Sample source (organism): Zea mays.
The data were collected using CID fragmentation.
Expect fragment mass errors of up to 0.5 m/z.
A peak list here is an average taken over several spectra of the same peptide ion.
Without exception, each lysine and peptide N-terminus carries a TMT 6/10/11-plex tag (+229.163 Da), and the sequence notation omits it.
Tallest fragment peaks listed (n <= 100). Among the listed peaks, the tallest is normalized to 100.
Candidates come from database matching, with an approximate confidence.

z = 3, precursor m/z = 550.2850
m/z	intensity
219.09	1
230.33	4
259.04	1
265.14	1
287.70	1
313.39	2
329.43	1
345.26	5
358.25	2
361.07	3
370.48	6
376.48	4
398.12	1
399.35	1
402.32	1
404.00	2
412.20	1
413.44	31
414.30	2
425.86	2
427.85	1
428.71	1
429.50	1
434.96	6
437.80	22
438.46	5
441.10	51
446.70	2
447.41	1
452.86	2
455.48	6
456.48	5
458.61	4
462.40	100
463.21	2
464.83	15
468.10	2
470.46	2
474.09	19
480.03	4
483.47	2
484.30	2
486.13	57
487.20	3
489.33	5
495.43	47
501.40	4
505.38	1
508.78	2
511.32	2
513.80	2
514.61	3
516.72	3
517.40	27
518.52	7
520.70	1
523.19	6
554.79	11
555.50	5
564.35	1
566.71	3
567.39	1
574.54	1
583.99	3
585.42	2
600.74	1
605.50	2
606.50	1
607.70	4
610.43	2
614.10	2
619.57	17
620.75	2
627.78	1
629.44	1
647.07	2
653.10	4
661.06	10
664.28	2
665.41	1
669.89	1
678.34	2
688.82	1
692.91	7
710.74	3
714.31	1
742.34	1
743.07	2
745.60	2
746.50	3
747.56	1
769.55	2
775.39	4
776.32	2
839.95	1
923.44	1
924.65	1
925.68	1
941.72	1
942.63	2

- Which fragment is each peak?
  775.39 is y6; 566.71 is y7++ +K; 653.10 is y9++ +GD; 345.26 is b1 +D; 517.40 is b3 +GD; 437.80 is b4++ +K; 486.13 is b5++ +P; 554.79 is b6++ +H; 619.57 is b7++ +E; 413.44 is b7+++; 692.91 is b8++ +M(ox); 462.40 is b8+++; 495.43 is b9+++ +V; 523.19 is y4-H2O; 518.52 is b3 M+1; 776.32 is y6 M+1

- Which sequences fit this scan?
  DGDKPHEM(ox)VF, 0.99

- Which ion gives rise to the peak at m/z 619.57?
  The identity of the m/z 619.57 peak is b7++: the first 7 residues (DGDKPHE), charge 2+.

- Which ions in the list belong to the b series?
  b1, b3, b4, b5, b6, b7, b8 and b9.

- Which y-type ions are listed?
  y6, y7 and y9.